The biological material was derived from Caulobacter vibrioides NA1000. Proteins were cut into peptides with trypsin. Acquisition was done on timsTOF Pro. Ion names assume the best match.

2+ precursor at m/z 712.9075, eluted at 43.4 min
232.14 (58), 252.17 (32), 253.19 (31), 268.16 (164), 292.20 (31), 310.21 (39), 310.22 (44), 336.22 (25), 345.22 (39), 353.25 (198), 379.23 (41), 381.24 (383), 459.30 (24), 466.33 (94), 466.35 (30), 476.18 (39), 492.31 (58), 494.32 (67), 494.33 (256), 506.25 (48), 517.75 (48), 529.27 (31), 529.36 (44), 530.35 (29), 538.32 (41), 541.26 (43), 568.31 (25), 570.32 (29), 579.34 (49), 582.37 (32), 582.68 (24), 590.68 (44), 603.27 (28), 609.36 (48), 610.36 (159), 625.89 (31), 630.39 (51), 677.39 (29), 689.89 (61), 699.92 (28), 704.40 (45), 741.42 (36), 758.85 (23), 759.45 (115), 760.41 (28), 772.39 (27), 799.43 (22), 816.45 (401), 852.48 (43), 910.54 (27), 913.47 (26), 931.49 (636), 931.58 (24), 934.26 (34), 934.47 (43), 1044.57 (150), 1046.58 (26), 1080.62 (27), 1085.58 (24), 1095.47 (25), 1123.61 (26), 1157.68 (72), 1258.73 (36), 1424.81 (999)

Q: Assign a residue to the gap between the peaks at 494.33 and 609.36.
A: The observed gap, 115.03, agrees with the residue mass of aspartate (D), 115.03.

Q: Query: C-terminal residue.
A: Arginine, R.

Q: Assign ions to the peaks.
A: {"232.14": "y2", "345.22": "y3", "529.36": "y5", "630.39": "y6", "759.45": "y7", "816.45": "y8", "931.49": "y9", "1044.57": "y10", "579.34": "y11++", "677.39": "y13++", "268.16": "b3", "381.24": "b4", "494.33": "b5", "609.36": "b6", "741.42": "y7-H2O", "799.43": "y8-NH3", "913.47": "y9-H2O", "570.32": "y11-H2O++", "353.25": "a4", "466.33": "a5", "704.40": "precursor-NH3++", "1424.81": "precursor", "538.32": "internal PVLID"}

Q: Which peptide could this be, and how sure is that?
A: APVLIDGETAILGR [0.99]

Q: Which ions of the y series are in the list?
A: y2, y3, y5, y6, y7, y8, y9, y10, y11 and y13.

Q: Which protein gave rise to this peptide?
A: Arginine N-succinyltransferase, beta chain (CCNA_01678, A0A0H3CA03), residues 303 to 316.

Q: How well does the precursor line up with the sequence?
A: Calculation gives m/z 712.9090, hence an error of -2.1 ppm.